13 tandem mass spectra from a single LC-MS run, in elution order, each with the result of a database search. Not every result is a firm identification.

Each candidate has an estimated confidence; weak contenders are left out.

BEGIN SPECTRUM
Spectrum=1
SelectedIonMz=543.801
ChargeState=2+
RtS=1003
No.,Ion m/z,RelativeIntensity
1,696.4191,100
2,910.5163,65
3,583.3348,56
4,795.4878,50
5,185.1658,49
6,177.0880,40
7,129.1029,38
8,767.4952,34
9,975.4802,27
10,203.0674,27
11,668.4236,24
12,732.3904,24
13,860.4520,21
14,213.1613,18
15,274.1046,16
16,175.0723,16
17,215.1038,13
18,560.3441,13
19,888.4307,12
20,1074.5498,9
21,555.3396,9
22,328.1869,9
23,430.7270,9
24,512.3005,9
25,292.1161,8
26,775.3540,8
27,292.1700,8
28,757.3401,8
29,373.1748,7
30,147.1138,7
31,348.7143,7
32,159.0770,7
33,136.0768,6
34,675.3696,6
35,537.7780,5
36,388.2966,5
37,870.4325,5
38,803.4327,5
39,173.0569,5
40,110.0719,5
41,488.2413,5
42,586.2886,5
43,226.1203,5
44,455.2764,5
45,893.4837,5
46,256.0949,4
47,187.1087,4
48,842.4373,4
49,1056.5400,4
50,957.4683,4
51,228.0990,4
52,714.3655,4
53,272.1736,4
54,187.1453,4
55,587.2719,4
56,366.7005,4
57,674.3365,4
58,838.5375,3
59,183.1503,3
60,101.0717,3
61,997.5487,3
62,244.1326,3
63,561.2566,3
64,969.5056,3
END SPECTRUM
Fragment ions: y2 +SA at 177.0880; y3 +D at 292.1161; b4 at 455.2764; b5 +G at 512.3005; b6 +A at 583.3348; b6^2 at 292.1700; b7 +L at 696.4191; b7^2 at 348.7143; b8 +V at 795.4878; b9 +D at 910.5163; b10 +S at 997.5487; y2-H2O at 159.0770; y3-H2O at 274.1046; y4-H2O at 373.1748; b9-NH3 at 893.4837; a6 at 555.3396; a7 at 668.4236; a8 at 767.4952; int DS-CO at 175.0723; int LV-CO at 185.1658; int VD-CO at 187.1087; int DS at 203.0674; int LV at 213.1613; int VD at 215.1038; int LVD at 328.1869; imm. Q at 101.0717
Peptide call: RLGQGALVDSA, probability 0.99
Chemical formula: C45H79N15O16; Theoretical neutral mass: 1085.5829 Da; Bond coverage: 7 of 10; Protein: Large ribosomal subunit protein bL35 (rpmI, A0A4P6HNF3); Measured neutral mass: 1085.587 Da; Peptide ends: one end was not made by the enzyme

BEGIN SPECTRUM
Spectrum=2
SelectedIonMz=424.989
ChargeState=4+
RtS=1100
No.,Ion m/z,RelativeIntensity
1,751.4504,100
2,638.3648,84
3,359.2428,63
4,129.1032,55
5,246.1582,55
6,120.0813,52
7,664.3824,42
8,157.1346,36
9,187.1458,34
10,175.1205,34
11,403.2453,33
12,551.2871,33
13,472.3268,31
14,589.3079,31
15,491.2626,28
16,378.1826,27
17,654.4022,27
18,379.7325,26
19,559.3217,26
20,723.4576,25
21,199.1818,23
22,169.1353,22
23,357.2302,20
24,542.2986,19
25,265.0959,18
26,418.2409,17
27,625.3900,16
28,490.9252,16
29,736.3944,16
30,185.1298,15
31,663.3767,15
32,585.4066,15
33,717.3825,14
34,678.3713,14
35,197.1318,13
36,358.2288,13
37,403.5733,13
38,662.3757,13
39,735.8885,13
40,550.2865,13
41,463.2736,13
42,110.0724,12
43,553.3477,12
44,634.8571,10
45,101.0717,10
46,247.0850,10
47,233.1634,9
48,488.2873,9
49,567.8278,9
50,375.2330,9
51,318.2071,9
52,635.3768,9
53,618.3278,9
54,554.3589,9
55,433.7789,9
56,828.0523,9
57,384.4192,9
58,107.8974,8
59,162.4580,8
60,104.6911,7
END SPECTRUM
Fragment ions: y1 +R at 175.1205; y2 +A at 246.1582; y3 +L at 359.2428; y4 +E at 488.2873; y5 +A at 559.3217; y7^2 +AK at 379.7325; y10^2 +ID[Dehydrated]D at 542.2986; y12^2 +GK at 634.8571; y13^2 +S at 678.3713; y14^2 +D at 735.8885; y14^3 at 490.9252; a2 at 199.1818; y14^3+i at 491.2626; y14^2+i at 736.3944
Peptide call: LIDSGKID[Dehydrated]DAKAELAR, probability 0.45; or LIDSGKIDD[Dehydrated]AKAELAR, probability 0.45
Protein: Heat resistance protein YfdX1 (C3Y92_06055, A0A4P6HIE6); Measured neutral mass: 1695.927 Da

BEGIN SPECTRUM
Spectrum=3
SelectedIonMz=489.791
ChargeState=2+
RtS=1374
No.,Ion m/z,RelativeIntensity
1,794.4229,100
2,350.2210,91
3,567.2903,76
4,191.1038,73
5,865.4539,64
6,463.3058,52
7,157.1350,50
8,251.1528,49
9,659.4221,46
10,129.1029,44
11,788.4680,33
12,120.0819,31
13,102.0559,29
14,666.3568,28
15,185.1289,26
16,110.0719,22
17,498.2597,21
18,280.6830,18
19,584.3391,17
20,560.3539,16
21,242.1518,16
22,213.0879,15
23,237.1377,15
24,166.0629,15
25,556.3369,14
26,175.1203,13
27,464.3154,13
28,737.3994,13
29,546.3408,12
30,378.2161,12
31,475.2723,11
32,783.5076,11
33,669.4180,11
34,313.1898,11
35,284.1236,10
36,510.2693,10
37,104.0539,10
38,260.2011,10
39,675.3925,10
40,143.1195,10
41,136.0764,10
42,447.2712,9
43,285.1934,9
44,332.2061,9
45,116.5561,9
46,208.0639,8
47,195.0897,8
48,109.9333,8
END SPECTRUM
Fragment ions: y2 +TA at 191.1038; b2 +IH at 251.1528; b3 +V at 350.2210; b4 +L at 463.3058; b5 +P at 560.3539; b5^2 at 280.6830; b6 +V at 659.4221; b7 +E at 788.4680; y5-H2O at 498.2597; b3-H2O at 332.2061; int HVLP at 447.2712; imm. E at 102.0559; imm. H at 110.0719
Peptide call: IHVLPVETA, probability 0.99
Chemical formula: C45H75N11O13; Theoretical neutral mass: 977.5546 Da; Bond coverage: 6 of 8; Protein: Large ribosomal subunit protein bL27 (rpmA, A0A4P6HGY1); Measured neutral mass: 977.567 Da; Peptide ends: one end was not made by the enzyme

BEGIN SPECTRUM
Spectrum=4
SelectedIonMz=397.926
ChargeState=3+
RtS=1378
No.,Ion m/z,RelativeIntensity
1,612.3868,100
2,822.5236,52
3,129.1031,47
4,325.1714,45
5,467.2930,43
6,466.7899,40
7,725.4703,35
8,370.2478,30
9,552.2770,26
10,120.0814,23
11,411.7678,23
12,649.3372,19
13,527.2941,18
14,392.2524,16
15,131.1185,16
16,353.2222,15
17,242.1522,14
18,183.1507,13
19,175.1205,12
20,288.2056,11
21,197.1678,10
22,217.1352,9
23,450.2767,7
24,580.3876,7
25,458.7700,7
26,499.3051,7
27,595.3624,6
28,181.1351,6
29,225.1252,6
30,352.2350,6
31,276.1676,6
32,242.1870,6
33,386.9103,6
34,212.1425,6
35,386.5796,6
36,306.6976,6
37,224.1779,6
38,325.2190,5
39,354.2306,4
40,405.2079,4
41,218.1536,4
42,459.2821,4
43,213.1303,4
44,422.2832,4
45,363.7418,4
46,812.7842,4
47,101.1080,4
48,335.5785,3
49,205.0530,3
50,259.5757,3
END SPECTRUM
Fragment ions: y1 +R at 175.1205; y2 +L at 288.2056; y4 +T[Dehydrated]Q at 499.3051; y5 +L at 612.3868; y5^2 at 306.6976; y6 +L at 725.4703; y7 +P at 822.5236; y7^2 at 411.7678; b2 +KL at 242.1870; b3 +Q at 370.2478; b5 +PL at 580.3876; y5-NH3 at 595.3624; y6-H2O^2 at 354.2306; y8-H2O^2 at 466.7899; b2-H2O at 224.1779; b3-H2O at 352.2350; b3-NH3 at 353.2222; b4-NH3 at 450.2767; a1 at 101.1080; precursor-NH3^3 at 392.2524; int LQ at 242.1522; y8-H2O^2+i at 467.2930
Peptide call: KLQPLLT[Dehydrated]QLR, probability 0.85
Chemical formula: C55H98N16O13; Theoretical neutral mass: 1190.7499 Da; Bond coverage: 7 of 9; Protein: Membrane protein insertase YidC (yidC, A0A4V0YQM7); Measured neutral mass: 1190.756 Da

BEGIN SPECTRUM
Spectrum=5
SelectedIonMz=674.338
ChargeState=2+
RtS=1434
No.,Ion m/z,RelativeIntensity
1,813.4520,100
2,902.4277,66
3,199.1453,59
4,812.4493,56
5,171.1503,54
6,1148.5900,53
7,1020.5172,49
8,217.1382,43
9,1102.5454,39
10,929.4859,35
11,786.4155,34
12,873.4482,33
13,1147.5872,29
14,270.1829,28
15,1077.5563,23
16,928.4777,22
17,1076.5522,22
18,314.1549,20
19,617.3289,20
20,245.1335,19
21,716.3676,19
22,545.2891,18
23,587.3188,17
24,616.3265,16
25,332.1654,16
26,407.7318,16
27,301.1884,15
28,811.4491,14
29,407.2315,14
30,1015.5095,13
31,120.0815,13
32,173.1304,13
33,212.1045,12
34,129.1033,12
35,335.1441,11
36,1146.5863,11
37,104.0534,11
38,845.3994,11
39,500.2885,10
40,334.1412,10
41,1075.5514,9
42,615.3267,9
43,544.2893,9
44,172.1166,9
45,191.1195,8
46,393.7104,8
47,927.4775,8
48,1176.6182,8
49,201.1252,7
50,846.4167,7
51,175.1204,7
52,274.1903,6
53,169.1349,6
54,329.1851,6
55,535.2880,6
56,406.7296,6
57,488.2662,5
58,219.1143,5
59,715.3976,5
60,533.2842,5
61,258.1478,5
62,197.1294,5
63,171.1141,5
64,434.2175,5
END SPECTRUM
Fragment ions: y1 +R at 175.1204; y2 +V at 274.1903; y4 +PE at 500.2885; y5 +S at 587.3188; y6 +E at 716.3676; y7 +E at 845.3994; y8 +G at 902.4277; y9 +L at 1015.5095; y10 +S at 1102.5454; b2 +ML at 245.1335; b3 +S at 332.1654; b3-H2O at 314.1549; a2 at 217.1382; int SLG at 258.1478; imm. M at 104.0534
Peptide call: MLSLGEESPEVR at M+1, probability 0.99
Chemical formula: C56H95N15O21S; Theoretical neutral mass: 1345.6548 Da; Bond coverage: 9 of 11; Protein: Pilus assembly protein PilF (C3Y92_10110, A0A4P6HQ97); Measured neutral mass: 1346.661 Da (M+1 peak)

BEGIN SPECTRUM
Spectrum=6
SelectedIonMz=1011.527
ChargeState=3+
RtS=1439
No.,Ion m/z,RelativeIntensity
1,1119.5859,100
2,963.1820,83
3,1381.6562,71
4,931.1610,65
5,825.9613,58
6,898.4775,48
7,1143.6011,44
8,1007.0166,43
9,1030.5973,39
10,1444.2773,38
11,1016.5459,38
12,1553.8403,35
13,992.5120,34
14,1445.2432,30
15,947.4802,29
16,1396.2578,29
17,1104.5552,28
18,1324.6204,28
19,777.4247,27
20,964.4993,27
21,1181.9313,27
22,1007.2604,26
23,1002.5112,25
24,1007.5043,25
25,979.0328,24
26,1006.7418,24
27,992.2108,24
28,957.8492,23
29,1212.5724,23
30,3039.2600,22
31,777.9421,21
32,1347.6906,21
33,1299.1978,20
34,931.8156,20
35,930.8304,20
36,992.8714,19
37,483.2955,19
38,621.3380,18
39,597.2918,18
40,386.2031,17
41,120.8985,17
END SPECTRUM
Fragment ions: y9 at 1030.5973; y14 at 1553.8403; y14^2 at 777.4247; y15^2 +P at 825.9613; y18^2 +GYG at 964.4993; b9 at 1104.5552; b11 +GY at 1324.6204; b12 +G at 1381.6562; y25-H2O^2 at 1347.6906
Peptide call: RYAIQQTQDGYGPPPITDPSLETKVEK at M+1, probability 0.60
Measured neutral mass: 3031.559 Da (M+1 peak)

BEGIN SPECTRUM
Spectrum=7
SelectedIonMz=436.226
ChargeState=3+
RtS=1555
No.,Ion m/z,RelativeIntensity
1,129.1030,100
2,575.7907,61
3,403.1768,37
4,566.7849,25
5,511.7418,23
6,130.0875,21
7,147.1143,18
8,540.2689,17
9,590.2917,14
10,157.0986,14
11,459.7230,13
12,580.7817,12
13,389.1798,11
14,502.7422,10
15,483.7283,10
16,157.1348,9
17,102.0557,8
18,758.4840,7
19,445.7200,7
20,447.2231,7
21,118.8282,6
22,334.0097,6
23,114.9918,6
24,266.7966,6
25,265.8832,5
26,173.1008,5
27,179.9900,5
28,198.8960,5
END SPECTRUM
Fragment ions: y1 +K at 147.1143; y8^2 at 483.7283; y9^2 +L at 540.2689; y10^2 +A at 575.7907; b2 +GV at 157.0986; y1-NH3 at 130.0875; y10-H2O^2 at 566.7849; a2 at 129.1030; imm. E at 102.0557
Peptide call: GVALAEPELIEK with a calcium ion in place of two protons (+37.947 Da); the site is not settled, probability 0.40
Measured neutral mass: 1305.656 Da

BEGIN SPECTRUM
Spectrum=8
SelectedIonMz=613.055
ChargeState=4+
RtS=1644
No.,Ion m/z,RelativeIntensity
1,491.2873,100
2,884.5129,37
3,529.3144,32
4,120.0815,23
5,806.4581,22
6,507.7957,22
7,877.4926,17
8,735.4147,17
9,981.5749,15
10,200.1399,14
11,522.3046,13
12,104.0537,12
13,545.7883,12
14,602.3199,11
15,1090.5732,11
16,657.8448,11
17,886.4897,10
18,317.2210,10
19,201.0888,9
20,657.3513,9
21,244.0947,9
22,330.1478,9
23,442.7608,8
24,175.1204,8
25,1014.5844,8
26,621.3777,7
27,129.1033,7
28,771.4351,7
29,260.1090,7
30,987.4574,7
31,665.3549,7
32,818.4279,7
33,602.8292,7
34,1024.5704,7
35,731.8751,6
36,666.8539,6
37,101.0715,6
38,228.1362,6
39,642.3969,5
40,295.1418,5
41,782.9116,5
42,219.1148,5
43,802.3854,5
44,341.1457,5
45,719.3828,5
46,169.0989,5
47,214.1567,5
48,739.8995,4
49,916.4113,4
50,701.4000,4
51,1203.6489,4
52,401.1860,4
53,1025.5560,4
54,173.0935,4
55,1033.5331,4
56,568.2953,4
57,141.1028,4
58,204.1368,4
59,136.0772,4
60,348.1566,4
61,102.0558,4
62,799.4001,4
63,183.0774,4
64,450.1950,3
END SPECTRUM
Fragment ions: y4 at 529.3144; y5 +I at 642.3969; y6 +E at 771.4351; y8 +FD at 1033.5331; y9 +G at 1090.5732; y9^2 at 545.7883; y10 +I at 1203.6489; y10^2 at 602.3199; y12^2 +MQ at 731.8751; b2 +NL at 228.1362; b7 at 802.3854; b8 +N at 916.4113; b9 +A at 987.4574; y1-H2O at 129.1033; y11-H2O^2 at 657.3513; y11-NH3^2 at 657.8448; b8-NH3^2 at 450.1950; a2 at 200.1399; imm. Q at 101.0715; imm. E at 102.0558; imm. M at 104.0537; imm. F at 120.0815; imm. Y at 136.0772
Peptide call: NLEKD[Dehydrated]GYNAMQIGFDEIPERK, probability 0.65; or NLE[Dehydrated]KDGYNAMQIGFDEIPERK, probability 0.25
Protein: Large ribosomal subunit protein uL3 (rplC, A0A4P6HMJ8); Measured neutral mass: 2448.191 Da

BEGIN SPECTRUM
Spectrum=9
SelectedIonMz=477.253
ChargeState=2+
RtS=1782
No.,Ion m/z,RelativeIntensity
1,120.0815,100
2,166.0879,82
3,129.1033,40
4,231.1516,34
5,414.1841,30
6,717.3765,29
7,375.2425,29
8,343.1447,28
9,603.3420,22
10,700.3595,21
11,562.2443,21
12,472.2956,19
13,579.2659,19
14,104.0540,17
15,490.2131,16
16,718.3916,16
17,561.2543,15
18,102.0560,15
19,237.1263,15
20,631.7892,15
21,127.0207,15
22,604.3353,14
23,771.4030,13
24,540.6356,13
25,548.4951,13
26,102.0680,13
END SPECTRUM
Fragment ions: y1 +F at 166.0879; y2 +A at 237.1263; y5 +PMN at 579.2659; b3 +KVF at 375.2425; b4 +P at 472.2956; b5 +M at 603.3420; b6 +N at 717.3765; y5-NH3 at 562.2443; b6-NH3 at 700.3595; b7-NH3 at 771.4030; int PMN at 343.1447; int PMNA at 414.1841; int FPMN at 490.2131; imm. M at 104.0540; imm. F at 120.0815
Peptide call: KVFPMNAF, probability 0.98
Chemical formula: C46H68N10O10S; Theoretical neutral mass: 952.4841 Da; Bond coverage: 5 of 7; Protein: Uncharacterized protein (C3Y92_17685, A0A4P6HQB5); Measured neutral mass: 952.491 Da; Peptide ends: one end was not made by the enzyme

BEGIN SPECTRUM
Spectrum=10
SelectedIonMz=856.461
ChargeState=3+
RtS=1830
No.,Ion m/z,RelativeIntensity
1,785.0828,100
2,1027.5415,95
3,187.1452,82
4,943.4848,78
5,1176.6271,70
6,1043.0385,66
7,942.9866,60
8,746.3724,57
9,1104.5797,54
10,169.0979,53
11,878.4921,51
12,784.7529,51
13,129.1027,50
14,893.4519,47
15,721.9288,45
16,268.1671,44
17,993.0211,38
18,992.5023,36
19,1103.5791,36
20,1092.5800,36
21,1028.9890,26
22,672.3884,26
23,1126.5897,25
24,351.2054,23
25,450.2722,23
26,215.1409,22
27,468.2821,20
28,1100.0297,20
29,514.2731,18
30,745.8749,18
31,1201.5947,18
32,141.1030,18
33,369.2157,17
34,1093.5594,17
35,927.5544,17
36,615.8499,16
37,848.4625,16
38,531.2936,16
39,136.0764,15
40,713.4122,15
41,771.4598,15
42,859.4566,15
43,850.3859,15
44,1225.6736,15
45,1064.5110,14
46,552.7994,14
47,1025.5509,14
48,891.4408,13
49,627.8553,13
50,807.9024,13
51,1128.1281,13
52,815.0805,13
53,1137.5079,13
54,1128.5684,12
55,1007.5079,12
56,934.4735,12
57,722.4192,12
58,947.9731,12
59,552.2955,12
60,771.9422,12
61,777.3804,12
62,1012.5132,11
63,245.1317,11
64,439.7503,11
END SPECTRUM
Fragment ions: y4 at 531.2936; y7 +PHI at 878.4921; y7^2 at 439.7503; y8 +F at 1025.5509; y10^2 +KT at 627.8553; y15^2 at 893.4519; y16^2 +V at 942.9866; y18^2 +TV at 1043.0385; y19^2 +V at 1092.5800; y21^2 +PA at 1176.6271; y21^3 at 784.7529; b2 +TL at 215.1409; y4-NH3 at 514.2731; y16-NH3^2 at 934.4735; a2 at 187.1452; int PAV at 268.1671; int PAVT at 369.2157; int PAVTV at 468.2821; y21^3+i at 785.0828; y16^2+i at 943.4848
Peptide call: TLPAVTVVATDEDKTFPHIENLR at M+1, probability 0.99
Chemical formula: C114H184N30O37; Theoretical neutral mass: 2565.3439 Da; Bond coverage: 9 of 22; Protein: cysteine synthase (C3Y92_06805, A0A4P6HZV0); Measured neutral mass: 2566.361 Da (M+1 peak)

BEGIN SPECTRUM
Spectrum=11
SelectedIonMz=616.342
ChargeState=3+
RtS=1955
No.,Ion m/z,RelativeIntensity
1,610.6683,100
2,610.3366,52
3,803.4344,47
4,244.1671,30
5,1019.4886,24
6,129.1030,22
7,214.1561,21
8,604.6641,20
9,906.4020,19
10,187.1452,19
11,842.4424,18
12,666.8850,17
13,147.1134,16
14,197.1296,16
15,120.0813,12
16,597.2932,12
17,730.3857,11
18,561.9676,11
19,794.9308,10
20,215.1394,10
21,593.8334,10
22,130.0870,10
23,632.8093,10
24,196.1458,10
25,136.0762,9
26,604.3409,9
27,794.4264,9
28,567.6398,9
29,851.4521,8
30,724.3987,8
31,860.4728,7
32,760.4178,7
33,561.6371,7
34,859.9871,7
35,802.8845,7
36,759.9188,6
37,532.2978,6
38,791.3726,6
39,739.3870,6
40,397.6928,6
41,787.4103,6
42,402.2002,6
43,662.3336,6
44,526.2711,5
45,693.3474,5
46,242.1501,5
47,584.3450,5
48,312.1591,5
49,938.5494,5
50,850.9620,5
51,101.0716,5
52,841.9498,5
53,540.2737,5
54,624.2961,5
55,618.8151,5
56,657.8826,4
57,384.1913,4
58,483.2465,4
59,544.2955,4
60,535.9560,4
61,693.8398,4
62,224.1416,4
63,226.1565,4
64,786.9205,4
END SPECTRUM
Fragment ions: nothing assigned
Peptide call: no confident match
Measured neutral mass: 1846.004 Da

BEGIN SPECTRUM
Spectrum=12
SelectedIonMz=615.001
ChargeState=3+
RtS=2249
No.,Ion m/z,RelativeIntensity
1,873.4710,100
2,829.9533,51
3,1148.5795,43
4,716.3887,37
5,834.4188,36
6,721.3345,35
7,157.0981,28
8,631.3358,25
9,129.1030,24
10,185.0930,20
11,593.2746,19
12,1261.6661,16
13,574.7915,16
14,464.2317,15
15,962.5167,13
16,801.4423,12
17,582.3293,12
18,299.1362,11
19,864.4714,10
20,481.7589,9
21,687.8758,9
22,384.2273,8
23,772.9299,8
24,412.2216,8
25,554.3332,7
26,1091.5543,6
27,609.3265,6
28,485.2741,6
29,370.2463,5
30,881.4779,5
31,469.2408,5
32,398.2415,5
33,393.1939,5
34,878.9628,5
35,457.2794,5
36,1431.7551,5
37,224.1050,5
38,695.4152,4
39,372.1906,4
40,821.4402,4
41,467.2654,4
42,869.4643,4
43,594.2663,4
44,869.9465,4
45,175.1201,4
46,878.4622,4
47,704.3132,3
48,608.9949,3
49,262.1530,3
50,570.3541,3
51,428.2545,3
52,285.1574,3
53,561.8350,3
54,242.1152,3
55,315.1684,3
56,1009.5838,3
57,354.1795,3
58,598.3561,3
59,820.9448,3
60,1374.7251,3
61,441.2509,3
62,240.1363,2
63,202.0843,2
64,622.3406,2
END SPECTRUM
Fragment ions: y1 +R at 175.1201; y2 +S at 262.1530; y3 +M at 393.1939; y4 +A at 464.2317; y5 +E at 593.2746; y6 +Q at 721.3345; y7 +L at 834.4188; y8 +K at 962.5167; y8^2 at 481.7589; y9 +E at 1091.5543; y10 +G at 1148.5795; y10^2 at 574.7915; y11 +L at 1261.6661; y11^2 at 631.3358; y12^2 +L at 687.8758; y13^2 +G at 716.3887; y14^2 +L at 772.9299; y15^2 +G at 801.4423; y16^2 +G at 829.9533; y17^2 +S at 873.4710; b2 +PS at 185.0930; b3 +G at 242.1152; b4 +G at 299.1362; b5 +L at 412.2216; b6 +G at 469.2408; b7 +L at 582.3293; b8 +L at 695.4152; b10 +GE at 881.4779; b11 +K at 1009.5838; b12^2 +L at 561.8350; y6-NH3 at 704.3132; y16-H2O^2 at 820.9448; y16-NH3^2 at 821.4402; y17-H2O^2 at 864.4714; b3-H2O at 224.1050; a2 at 157.0981; a5 at 384.2273; a6 at 441.2509; a7 at 554.3332; precursor-H2O^3 at 608.9949; precursor-NH3^3 at 609.3265; int SGG at 202.0843; int GGLG at 285.1574; int GEK at 315.1684; int KLQ at 370.2463; int LGEK at 428.2545
Peptide call: PSGGLGLLGEKLQEAMSR, probability 0.99
Chemical formula: C78H135N23O26S; Theoretical neutral mass: 1841.9669 Da; Bond coverage: 17 of 17; Protein: 30S ribosomal protein S1 (C3Y92_12240, A0A4P6HRL5); Measured neutral mass: 1841.981 Da; Peptide ends: one end was not made by the enzyme

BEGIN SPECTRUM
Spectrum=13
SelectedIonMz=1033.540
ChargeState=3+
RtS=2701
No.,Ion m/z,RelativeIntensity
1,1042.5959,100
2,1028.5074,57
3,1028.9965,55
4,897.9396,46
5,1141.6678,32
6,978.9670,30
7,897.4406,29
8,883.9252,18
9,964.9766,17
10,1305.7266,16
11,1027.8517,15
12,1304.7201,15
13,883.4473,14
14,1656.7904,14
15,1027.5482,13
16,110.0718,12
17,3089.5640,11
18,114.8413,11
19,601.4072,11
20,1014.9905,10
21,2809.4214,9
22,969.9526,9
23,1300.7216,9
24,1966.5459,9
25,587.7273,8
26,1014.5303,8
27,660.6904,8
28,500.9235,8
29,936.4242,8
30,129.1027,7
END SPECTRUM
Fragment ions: y5 at 601.4072; y10 at 1042.5959; y11 +V at 1141.6678; y12 +Y at 1304.7201; b16^2 at 897.4406; b17^2 +Y at 978.9670; b18^2 +V at 1028.5074; y26-H2O at 2809.4214; imm. H at 110.0718; b16^2+i at 897.9396; y12+i at 1305.7266
Peptide call: NRIDLTSFLGGGFYDHYVPAASDLLLSR at M+1, probability 0.60
Measured neutral mass: 3097.598 Da (M+1 peak)

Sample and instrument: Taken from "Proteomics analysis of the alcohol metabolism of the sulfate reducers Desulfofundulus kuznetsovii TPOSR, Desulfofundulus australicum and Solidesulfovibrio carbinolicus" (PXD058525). The protease used was trypsin. Instrument: Orbitrap Exploris 480, HCD.